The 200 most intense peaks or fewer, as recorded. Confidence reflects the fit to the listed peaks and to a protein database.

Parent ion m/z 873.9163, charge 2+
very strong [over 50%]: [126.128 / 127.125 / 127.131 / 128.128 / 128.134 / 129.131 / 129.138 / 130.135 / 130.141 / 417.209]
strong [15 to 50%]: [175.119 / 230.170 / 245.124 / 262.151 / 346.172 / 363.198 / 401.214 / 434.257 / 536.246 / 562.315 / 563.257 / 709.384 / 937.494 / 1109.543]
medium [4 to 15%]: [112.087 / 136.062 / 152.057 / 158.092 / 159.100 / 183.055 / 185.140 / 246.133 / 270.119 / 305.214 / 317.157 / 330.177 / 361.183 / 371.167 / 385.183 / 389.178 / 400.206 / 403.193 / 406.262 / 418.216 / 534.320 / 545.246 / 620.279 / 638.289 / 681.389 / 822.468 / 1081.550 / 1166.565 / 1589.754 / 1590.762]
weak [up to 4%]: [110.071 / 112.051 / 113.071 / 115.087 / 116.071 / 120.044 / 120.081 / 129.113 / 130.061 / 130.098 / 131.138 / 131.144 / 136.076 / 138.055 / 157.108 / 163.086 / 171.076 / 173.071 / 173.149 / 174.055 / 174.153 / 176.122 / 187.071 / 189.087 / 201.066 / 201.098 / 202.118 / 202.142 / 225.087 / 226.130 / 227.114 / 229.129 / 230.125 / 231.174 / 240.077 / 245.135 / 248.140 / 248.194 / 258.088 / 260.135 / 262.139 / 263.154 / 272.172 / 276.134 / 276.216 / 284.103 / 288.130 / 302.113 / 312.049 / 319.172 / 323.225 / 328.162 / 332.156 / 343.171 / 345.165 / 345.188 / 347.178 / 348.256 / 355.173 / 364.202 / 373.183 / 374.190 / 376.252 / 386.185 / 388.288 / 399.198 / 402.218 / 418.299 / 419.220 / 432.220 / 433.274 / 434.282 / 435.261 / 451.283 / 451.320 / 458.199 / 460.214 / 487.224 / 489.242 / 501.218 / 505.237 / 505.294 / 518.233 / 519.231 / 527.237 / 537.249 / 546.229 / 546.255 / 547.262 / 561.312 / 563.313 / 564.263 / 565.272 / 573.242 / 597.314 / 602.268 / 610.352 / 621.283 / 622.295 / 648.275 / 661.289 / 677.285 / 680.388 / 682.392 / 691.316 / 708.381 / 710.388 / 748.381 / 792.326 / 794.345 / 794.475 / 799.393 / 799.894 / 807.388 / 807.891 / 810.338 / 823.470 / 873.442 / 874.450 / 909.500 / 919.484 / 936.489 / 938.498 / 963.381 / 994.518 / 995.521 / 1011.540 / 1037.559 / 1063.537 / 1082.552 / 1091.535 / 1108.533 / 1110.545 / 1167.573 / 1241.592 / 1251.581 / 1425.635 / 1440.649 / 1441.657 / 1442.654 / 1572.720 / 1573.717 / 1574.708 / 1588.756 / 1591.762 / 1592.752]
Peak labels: 175.119 y1, 262.151 y2, 363.198 y3, 638.289 y5, 810.338 y7, 434.257 b1, 562.315 b2, 709.384 b3, 822.468 b4, 937.494 b5, 994.518 b6, 1109.543 b7, 1166.565 b8, 1572.720 b11, 157.108 y1-H2O, 158.092 y1-NH3, 245.124 y2-NH3, 345.188 y3-H2O, 346.172 y3-NH3, 563.257 y4-H2O, 620.279 y5-H2O, 792.326 y7-H2O, 919.484 b5-H2O, 1091.535 b7-H2O, 406.262 a1, 534.320 a2, 681.389 a3, 794.475 a4, 909.500 a5, 1081.550 a7, 171.076 TS-H2O internal, 189.087 TS internal, 248.140 QF-CO internal, 276.134 QF internal, 112.087 R-NH3 immonium, 120.081 F immonium, 129.113 R immonium, 305.214 cleaved tag, 126.128 tag reporter, 127.125 tag reporter, 127.131 tag reporter, 128.128 tag reporter, 128.134 tag reporter, 129.131 tag reporter, 129.138 tag reporter, 130.135 tag reporter, 130.141 tag reporter, 131.138 tag reporter, 131.144 tag reporter, 176.122 y1 iso1, 263.154 y2 iso1, 347.178 y3-NH3 iso1, 364.202 y3 iso1, 435.261 b1 iso1, 563.313 b2 iso1, 564.263 y4-H2O iso1, 621.283 y5-H2O iso1, 682.392 a3 iso1, 710.388 b3 iso1, 823.470 b4 iso1, 938.498 b5 iso1, 995.521 b6 iso1, 1082.552 a7 iso1, 1110.545 b7 iso1, 1167.573 b8 iso1, 1573.717 b11 iso1, 1574.708 b11 iso2
Match: (+304.21)-EQFLDGDGW(+31.99)TSR (90%)
PTMs: a TMTpro tag on the N-terminus and dioxidation on W9; Chemical formula: C69[13C]7H112N18[15N]2O27; Theoretical neutral mass: 1745.8181 Da; Precursor error: -0.0 ppm; Share of listed intensity explained: 73%; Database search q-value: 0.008; Source protein: Calreticulin (CALR, P27797); Residues: 25-36; Residues the ladder does not order: none

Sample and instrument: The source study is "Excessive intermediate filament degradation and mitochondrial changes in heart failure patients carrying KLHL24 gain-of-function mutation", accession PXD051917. The material is from Homo sapiens. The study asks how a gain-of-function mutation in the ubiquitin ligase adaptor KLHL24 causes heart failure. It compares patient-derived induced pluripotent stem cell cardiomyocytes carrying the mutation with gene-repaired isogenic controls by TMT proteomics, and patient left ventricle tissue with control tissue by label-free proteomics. Cleavage enzyme: trypsin. Fragmentation: HCD; instrument: Orbitrap Exploris 480.